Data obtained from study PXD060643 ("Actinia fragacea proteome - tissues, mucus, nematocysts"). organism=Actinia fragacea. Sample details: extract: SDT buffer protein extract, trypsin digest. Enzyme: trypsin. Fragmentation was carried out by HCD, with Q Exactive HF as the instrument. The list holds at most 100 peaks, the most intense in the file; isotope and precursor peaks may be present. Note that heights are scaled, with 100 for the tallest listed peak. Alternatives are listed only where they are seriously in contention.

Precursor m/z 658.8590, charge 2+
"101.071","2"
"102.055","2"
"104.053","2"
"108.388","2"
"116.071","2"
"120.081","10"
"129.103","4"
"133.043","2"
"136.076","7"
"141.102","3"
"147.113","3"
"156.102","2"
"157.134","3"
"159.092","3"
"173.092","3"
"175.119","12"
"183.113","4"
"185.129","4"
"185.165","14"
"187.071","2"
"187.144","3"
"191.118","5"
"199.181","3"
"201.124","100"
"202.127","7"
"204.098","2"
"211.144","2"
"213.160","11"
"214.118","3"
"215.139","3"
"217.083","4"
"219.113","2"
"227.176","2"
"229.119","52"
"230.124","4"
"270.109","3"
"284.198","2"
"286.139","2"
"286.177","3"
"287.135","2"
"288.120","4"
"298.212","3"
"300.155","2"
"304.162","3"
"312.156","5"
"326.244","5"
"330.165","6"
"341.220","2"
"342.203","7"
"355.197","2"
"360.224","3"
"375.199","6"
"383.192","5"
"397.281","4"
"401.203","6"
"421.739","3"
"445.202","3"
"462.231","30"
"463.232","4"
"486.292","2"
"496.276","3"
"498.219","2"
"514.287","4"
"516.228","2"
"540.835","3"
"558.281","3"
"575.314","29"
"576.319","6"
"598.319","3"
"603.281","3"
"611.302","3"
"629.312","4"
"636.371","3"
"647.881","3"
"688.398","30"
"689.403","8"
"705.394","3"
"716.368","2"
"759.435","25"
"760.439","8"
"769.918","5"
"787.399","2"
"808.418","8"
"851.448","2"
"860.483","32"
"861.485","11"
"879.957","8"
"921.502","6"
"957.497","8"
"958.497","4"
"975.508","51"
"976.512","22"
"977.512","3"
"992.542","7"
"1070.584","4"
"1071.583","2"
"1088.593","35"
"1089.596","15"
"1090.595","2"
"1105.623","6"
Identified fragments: 175.12 (y1+ +R), 304.16 (y2+ +E), 375.20 (y3+ +A), 462.23 (y4+ +S), 575.31 (y5+ +L), 688.40 (y6+ +L), 759.44 (y7+ +A), 860.48 (y8+ +T), 975.51 (y9+ +D), 1088.59 (y10+ +L), 229.12 (b2+ +DI), 342.20 (b3+ +L), 558.28 (b5+ +DT), 629.31 (b6+ +A), 287.14 (y2-NH3+), 445.20 (y4-NH3+), 421.74 (y8-H2O++), 957.50 (y9-H2O+), 1070.58 (y10-H2O+), 611.30 (b6-H2O+), 201.12 (a2+), 157.13 (int(AL-CO)), 173.09 (int(TA)), 185.13 (int(AL)), 199.18 (int(IL-CO)), 217.08 (int(DT)), 227.18 (int(IL)), 270.11 (int(DTA-H2O)), 286.18 (int(TAL)), 288.12 (int(DTA)), 298.21 (int(ALL)), 312.16 (int(LDT-H2O)), 330.17 (int(LDT)), 401.20 (int(LDTA)), 102.06 (imm E), 202.13 (a2+ isotope), 230.12 (b2+ isotope), 463.23 (y4+ isotope), 576.32 (y5+ isotope), 689.40 (y6+ isotope), 760.44 (y7+ isotope), 861.49 (y8+ isotope), 958.50 (y9-H2O+ isotope), 976.51 (y9+ isotope), 977.51 (y9+ 2nd isotope), 1071.58 (y10-H2O+ isotope), 1089.60 (y10+ isotope), 1090.60 (y10+ 2nd isotope)
Best hit: DILDTALLSAER (high, 99%)
Modified residues: none; Molecular formula: C56H97N15O21; Calculated monoisotopic mass: 1315.6983 Da; Mass error: +3.9 ppm; Source protein: Uncharacterized protein LOC116293368 (LOC116293368, A0A6P8HNP7); Location: 337-348; Measured neutral mass: 1315.703 Da; Residues the ladder does not order: D1-I2